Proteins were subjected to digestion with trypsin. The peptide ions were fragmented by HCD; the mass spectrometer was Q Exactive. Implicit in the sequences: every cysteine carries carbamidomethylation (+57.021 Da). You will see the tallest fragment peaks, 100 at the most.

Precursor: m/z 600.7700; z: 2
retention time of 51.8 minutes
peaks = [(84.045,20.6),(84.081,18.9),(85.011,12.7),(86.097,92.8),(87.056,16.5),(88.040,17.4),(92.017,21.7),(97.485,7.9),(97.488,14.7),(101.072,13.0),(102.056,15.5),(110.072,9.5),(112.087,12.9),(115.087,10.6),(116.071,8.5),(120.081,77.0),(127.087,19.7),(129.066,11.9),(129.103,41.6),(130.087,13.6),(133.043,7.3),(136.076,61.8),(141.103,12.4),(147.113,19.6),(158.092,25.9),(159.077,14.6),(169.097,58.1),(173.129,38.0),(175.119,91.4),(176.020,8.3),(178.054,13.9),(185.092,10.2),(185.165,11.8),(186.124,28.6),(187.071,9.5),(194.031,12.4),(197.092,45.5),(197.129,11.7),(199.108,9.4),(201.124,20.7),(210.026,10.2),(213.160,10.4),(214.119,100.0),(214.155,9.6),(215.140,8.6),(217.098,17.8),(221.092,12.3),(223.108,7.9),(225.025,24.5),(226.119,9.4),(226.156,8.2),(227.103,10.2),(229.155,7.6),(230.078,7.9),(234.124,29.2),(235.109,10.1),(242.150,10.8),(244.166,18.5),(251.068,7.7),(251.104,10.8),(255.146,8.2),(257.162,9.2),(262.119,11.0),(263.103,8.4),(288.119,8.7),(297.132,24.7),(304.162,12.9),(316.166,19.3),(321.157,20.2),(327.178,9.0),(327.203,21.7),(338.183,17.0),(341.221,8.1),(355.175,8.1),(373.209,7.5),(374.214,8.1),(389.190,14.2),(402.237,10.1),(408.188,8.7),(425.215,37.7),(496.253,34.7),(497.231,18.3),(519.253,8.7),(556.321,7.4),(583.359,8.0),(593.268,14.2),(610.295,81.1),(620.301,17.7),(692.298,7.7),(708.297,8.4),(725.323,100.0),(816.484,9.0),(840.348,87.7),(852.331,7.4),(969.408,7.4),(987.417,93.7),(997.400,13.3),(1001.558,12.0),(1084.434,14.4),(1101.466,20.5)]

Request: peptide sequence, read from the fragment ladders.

The precursor's neutral mass is 1199.525 Da, given m/z 600.7700 and charge 2+.

Starting from water plus a proton (19.018), the y series reads from the C-terminus:
y1 175.119: +156.101 = R
y2 338.183: +163.064 = Y
y3 425.215: +87.032 = S
y4 496.253: +71.038 = A
y5 610.295: +114.042 = N
y6 725.323: +115.028 = D
y7 840.348: +115.025 = D
y8 987.417: +147.069 = F
y9 1101.466: +114.049 = N
Subtracting the last y ion from MH+: 99.07 = V

For the matched peptide, VNFDDNASYR, the calculated mass is 1199.521 Da.

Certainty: 0.99
Peak identities:
ion	m/z
y1+	175.12
y2+	338.18
y3+	425.22
y4+	496.25
y5+	610.30
y6+	725.32
y7+	840.35
y8+	987.42
y9+	1101.47
b2+	214.12
y1-NH3+	158.09
y2-NH3+	321.16
y3-NH3+	408.19
y5-NH3+	593.27
y6-NH3+	708.30
y8-H2O+	969.41
y9-NH3+	1084.43
b2-NH3+	197.09
a2+	186.12
internal AS	159.08
internal SY-CO	223.11
internal DN	230.08
internal NF-CO	234.12
internal FD-CO	235.11
internal SY	251.10
internal NF	262.12
internal FD	263.10
immonium N	87.06
immonium D	88.04
immonium R-NH3	112.09
immonium F	120.08
immonium Y	136.08